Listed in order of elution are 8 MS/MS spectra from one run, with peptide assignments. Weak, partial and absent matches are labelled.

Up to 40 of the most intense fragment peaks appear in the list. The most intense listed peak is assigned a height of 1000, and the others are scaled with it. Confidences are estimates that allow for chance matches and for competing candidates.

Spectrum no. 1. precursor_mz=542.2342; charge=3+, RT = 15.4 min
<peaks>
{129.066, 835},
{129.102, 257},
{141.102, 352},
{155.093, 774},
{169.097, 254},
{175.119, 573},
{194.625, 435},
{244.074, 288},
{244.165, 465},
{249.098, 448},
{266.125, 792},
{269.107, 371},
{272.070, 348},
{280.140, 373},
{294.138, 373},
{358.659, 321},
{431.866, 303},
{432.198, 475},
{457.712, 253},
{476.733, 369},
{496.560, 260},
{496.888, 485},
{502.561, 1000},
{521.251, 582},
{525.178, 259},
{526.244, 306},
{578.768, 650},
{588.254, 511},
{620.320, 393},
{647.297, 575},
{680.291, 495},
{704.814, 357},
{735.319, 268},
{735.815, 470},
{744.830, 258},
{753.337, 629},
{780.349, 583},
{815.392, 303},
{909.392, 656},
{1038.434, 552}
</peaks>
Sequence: HQPSHEEC(+57.02)VQMSR (almost certain, 99%)
Modified residues: carbamidomethylation on C8; Calculated mass: 1623.6882 Da; Precursor mass error: -4.6 ppm; Neutral mass: 1623.681 Da
Marked peaks: y1 175.119; b2-NH3 249.098; b2 266.125; b5^2 294.138; b6^2 358.659; b4-H2O 432.198; y4 521.251; y9^2 588.254; y5 620.320; y11^2 680.291; y12-H2O^2 735.319; y12-NH3^2 735.815; y6 780.349; y7 909.392; y8 1038.434

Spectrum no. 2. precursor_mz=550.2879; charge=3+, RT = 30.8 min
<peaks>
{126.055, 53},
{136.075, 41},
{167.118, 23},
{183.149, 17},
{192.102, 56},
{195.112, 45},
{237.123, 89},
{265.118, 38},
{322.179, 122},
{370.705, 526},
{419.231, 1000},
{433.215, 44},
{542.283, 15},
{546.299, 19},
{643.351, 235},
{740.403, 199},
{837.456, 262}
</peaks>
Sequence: STGQLTTEIQDKATR (about even, 60%)
Neutral mass: 1647.842 Da
Marked peaks: nothing assigned
Apparently also in the isolation window: YTPPPIGGSGR [z=2] - b2 265.118; y5 433.215; y6 546.299; y7 643.351; y8 740.403; y9 837.456

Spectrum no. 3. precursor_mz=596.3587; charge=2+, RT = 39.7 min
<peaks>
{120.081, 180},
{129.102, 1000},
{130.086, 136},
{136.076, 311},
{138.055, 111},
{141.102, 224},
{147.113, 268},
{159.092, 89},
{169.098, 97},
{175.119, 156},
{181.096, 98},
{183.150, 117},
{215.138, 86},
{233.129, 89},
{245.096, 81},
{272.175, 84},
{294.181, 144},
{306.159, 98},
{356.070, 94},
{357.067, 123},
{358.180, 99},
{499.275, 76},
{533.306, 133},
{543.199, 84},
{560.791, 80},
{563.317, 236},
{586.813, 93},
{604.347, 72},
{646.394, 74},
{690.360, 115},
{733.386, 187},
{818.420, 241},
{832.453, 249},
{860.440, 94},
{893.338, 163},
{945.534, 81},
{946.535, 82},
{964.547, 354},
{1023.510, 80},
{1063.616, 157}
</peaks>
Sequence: KVGGALTVTAFK (highly likely, 90%)
Modified residues: none; Calculated mass: 1190.7023 Da; Precursor mass error: +0.5 ppm; Neutral mass: 1190.703 Da
Marked peaks: imm. F 120.081; y1-H2O 129.102; y1-NH3 130.086; y1 147.113; y2 294.181; y10-H2O 946.535; y10 964.547; y11 1063.616

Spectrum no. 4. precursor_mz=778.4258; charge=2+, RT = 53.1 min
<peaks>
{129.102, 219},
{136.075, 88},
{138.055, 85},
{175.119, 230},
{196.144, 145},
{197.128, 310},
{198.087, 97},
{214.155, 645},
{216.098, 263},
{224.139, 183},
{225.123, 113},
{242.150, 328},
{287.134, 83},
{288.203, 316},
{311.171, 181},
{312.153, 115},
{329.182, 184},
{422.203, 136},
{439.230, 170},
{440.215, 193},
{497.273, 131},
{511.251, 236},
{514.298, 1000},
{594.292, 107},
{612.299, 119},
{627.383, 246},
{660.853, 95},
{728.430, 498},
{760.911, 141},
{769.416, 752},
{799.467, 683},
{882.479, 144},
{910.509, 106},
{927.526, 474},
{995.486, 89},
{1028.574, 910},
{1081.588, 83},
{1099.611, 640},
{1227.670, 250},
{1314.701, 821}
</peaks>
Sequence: QLSQATQATLPELR (almost certain, 99%)
Modified residues: none; Calculated mass: 1554.8366 Da; Precursor mass error: +0.3 ppm; Neutral mass: 1554.837 Da
Marked peaks: y1 175.119; internal SQ-H2O 198.087; a2 214.155; internal SQ 216.098; b2-H2O 224.139; b2-NH3 225.123; b2 242.150; internal SQA 287.134; y2 288.203; b3-H2O 311.171; b3-NH3 312.153; b3 329.182; b4-H2O 439.230; b4-NH3 440.215; y4-NH3 497.273; b5-NH3 511.251; y4 514.298; b6-NH3 612.299; y5 627.383; y6 728.430; prec-H2O^2 769.416; y7 799.467; y8 927.526; y9 1028.574; y10 1099.611; y11 1227.670; y12 1314.701

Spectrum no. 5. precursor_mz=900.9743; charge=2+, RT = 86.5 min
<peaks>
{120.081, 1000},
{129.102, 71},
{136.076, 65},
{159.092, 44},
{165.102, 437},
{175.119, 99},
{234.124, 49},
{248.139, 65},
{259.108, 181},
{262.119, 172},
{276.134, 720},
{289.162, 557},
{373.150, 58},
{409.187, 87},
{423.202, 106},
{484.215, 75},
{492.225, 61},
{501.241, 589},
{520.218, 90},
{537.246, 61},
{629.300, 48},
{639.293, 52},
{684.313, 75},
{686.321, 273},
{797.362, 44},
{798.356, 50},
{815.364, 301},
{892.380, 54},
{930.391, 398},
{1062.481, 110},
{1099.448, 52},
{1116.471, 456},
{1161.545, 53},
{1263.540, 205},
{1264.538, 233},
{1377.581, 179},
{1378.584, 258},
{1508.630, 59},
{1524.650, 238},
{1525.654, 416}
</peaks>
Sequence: GIVSALVVPVMEEESNK (about even, 55%)
Neutral mass: 1799.934 Da
Marked peaks: y1-H2O 129.102; y9 1062.481; y10 1161.545
Apparently also in the isolation window: FQFNFWDEGQPDNR [z=2] - y1 175.119; b2 276.134; y2 289.162; b3 423.202; y4 501.241; b4 537.246; y5 629.300; b5 684.313; y6 686.321; y7 815.364; y8 930.391; y9 1116.471; y10 1263.540; y11 1377.581; y12 1524.650

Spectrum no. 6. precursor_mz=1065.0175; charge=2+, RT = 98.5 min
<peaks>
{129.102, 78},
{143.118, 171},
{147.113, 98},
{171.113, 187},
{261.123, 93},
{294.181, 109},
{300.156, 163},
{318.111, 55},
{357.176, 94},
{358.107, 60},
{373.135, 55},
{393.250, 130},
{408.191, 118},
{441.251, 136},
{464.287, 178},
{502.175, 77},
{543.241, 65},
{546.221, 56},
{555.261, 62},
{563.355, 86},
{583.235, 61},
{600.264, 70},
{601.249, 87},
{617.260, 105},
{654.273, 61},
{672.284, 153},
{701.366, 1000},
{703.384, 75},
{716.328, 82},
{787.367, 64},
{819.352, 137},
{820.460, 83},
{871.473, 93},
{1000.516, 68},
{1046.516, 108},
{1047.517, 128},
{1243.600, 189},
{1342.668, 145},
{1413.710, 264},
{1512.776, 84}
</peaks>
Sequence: GLEMDAVAVNEEGIPYFFK (almost certain, 99%)
Modified residues: none; Calculated mass: 2128.0187 Da; Precursor mass error: +0.8 ppm; Neutral mass: 2128.020 Da
Marked peaks: y1-H2O 129.102; a2 143.118; y1 147.113; b2 171.113; internal PY 261.123; y2 294.181; b3 300.156; internal MDA 318.111; internal DAVA 357.176; internal NEE 373.135; internal PYF 408.191; y3 441.251; b5 546.221; internal PYFF 555.261; b6 617.260; y5 701.366; b7 716.328; b8 787.367; y7 871.473; y8 1000.516; y10 1243.600; y11 1342.668; y12 1413.710; y13 1512.776

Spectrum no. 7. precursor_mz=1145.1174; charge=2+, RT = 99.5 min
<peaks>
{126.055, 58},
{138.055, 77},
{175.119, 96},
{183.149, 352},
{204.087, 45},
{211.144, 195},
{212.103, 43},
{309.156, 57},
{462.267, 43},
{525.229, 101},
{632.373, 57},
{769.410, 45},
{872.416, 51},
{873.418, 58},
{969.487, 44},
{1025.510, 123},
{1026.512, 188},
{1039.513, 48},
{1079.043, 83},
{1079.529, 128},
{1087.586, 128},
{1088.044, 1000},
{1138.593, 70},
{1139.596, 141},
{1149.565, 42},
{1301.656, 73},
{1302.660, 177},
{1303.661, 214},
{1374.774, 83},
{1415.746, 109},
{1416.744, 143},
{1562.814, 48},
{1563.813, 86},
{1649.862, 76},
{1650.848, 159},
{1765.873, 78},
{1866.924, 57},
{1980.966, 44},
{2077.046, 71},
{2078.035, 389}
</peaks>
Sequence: NFPLQDSITTWQIIGISLSR (about even, 60%)
Neutral mass: 2288.220 Da
Marked peaks: y1 175.119; y4 462.267; y6 632.373; y12 1374.774

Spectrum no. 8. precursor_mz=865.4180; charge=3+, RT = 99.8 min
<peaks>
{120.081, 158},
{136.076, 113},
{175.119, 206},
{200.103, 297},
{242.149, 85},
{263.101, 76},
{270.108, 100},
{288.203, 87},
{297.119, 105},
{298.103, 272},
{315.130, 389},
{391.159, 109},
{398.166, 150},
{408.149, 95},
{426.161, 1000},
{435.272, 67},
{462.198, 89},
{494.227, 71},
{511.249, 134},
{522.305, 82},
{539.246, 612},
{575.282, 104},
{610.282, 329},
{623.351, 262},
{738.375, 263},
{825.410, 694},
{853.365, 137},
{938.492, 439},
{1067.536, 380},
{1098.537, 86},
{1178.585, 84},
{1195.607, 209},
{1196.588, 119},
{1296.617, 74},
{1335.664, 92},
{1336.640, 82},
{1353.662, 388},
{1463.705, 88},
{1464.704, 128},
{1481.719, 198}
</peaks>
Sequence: (-17.03)-QDAQLAQDFIQGTQELSDTSFIR (almost certain, 99%)
Modified residues: cyclisation to pyroglutamate on the N-terminus; Calculated mass: 2593.2296 Da; Precursor mass error: +1.0 ppm; Neutral mass: 2593.232 Da
Marked peaks: imm. F 120.081; y1 175.119; internal AQ 200.103; internal QL 242.149; internal DF 263.101; a3 270.108; y2 288.203; b3 298.103; internal DAQ 315.130; internal QDF 391.159; a4 398.166; b4-H2O 408.149; b4 426.161; y3 435.272; internal AQDF 462.198; a5 511.249; y4 522.305; b5 539.246; b6 610.282; y5 623.351; y6 738.375; y7 825.410; b8 853.365; y8 938.492; y9 1067.536; y12-H2O 1335.664; y12-NH3 1336.640; y12 1353.662; y13-H2O 1463.705; y13-NH3 1464.704; y13 1481.719

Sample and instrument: This one is from Dicentrarchus labrax. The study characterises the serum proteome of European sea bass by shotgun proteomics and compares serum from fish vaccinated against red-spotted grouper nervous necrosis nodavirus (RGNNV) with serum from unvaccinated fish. Recorded for this sample: material: blood serum. Digestion of the proteins employed trypsin. Measurements were performed with Orbitrap Exploris 480 as the instrument.